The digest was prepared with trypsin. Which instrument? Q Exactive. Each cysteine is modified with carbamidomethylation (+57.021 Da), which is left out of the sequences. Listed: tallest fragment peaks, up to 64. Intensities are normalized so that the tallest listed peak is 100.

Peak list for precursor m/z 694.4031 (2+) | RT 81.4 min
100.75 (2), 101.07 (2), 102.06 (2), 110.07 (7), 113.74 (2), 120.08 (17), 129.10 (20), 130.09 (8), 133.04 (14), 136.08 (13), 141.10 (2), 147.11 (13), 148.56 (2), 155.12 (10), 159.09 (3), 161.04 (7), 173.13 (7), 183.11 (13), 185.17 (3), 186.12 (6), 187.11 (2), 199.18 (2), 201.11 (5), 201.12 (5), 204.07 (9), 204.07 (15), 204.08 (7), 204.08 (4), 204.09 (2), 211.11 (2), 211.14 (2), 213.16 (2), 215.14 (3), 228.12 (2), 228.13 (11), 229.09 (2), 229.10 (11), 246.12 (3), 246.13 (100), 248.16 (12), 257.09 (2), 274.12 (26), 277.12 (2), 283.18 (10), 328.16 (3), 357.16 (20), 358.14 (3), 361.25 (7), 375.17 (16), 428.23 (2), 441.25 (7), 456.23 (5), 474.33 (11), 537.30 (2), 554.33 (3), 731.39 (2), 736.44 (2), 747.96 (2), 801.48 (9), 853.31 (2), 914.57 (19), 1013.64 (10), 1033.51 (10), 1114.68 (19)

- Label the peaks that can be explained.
  a2 at 246.13; b2 at 274.12; y1-H2O at 129.10; b3-H2O at 357.16; y8 at 914.57; y10 at 1114.68; b3 at 375.17; a1 at 133.04; y1 at 147.11; int. TV-H2O at 183.11; y2 at 248.16; y4 at 474.33; int. LN at 228.13; y9 at 1013.64; y7 at 801.48; y1-NH3 at 130.09; y3 at 361.25; int. VLNN at 441.25; int. TV-CO at 173.13; int. TV at 201.12; b4-H2O at 456.23; int. NNV at 328.16; int. LT at 215.14; int. VL-CO at 185.17; int. VL at 213.16; int. NN at 229.09

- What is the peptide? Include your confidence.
  CLTVLNNVLLTK, probability 0.99

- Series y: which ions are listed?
  y1, y2, y3, y4, y7, y8, y9 and y10.

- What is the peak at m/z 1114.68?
  Assignment for m/z 1114.68: y10, i.e. the last 10 residues (TVLNNVLLTK), charge 1+.

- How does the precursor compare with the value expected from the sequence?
  Referenced to the computed m/z of 694.4025, the error is +0.8 ppm.

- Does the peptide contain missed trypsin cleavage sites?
  There are none.